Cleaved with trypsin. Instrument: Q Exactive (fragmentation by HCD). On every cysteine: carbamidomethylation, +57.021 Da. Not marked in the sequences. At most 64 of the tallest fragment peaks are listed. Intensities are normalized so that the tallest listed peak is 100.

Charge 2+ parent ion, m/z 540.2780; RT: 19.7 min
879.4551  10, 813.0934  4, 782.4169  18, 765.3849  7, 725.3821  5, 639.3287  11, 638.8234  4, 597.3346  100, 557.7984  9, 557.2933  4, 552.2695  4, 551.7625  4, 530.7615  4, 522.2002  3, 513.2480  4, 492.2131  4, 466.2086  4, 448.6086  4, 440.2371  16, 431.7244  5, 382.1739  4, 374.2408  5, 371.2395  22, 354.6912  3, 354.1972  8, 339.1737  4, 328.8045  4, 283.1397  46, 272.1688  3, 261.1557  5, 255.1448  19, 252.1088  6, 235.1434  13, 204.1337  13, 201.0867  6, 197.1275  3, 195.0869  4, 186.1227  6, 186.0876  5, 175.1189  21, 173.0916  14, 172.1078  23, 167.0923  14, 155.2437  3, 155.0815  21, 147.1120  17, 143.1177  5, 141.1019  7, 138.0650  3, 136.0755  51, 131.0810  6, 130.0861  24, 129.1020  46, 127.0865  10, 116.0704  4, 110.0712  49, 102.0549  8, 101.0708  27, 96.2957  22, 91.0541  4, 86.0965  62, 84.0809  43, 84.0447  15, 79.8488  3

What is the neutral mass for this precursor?
1078.541 Da = 2 × (m/z − 1.00728).

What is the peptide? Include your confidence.
EAPGQPEPVR - almost certain, 99%

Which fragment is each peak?
y5 597.3346, int. PGQ 283.1397, immonium Q 101.0708, y3 371.2395, y1 175.1189, y7 782.4169, y8^2 440.2371, immonium E-18 84.0447, a2 173.0916, a1 102.0549, y6-18^2 354.1972, y7-17 765.3849, b2 201.0867, y8-17^2 431.7244, y6-17^2 354.6912

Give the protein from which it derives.
LPS-assembly protein LptD (lptD, Q8XA13), residues 93 to 102.

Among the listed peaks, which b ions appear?
b2.

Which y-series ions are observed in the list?
y1, y3, y5, y7 and y8.